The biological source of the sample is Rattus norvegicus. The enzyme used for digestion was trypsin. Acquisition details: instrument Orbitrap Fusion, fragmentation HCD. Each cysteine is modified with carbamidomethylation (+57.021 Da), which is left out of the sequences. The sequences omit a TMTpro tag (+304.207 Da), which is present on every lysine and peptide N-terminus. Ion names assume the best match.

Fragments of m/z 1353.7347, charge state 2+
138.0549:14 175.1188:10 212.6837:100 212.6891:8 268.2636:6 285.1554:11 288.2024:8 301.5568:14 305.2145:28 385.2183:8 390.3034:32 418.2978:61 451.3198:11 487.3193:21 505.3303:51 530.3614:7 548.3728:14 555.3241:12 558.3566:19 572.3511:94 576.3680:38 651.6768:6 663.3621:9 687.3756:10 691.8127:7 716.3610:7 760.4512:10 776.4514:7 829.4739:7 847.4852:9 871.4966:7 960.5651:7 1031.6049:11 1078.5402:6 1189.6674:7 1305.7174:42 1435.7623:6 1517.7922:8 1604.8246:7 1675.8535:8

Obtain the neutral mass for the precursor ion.
A neutral mass of 2705.455 Da follows from (m/z − 1.00728) × 2.

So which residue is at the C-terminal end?
R (arginine).

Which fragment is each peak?
175.1188 [y1] | 288.2024 [y2] | 572.3511 [y5] | 687.3756 [y6] | 871.4966 [y8] | 1305.7174 [y12] | 1517.7922 [y14] | 1604.8246 [y15] | 1675.8535 [y16] | 418.2978 [b1] | 505.3303 [b2] | 576.3680 [b3] | 760.4512 [b5] | 847.4852 [b6] | 960.5651 [b7] | 1031.6049 [b8] | 1189.6674 [b10] | 385.2183 [y3-NH3] | 555.3241 [y5-NH3] | 487.3193 [b2-H2O] | 558.3566 [b3-H2O] | 829.4739 [b6-H2O] | 390.3034 [a1] | 548.3728 [a3] | 285.1554 [int LGN] | 305.2145 [tag ion]

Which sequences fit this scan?
LSAPSSLAASPDGTLYIADLGNIR (confident, 99%)

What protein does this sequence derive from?
Teneurin transmembrane protein 3 (Tenm3, A0ABK0M886), residues 1492 to 1515.

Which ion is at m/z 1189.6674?
m/z 1189.6674, ion b10, the first 10 residues (LSAPSSLAAS), charge 1+.

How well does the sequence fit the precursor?
The m/z calculates to 1353.7353, so the error is -0.4 ppm.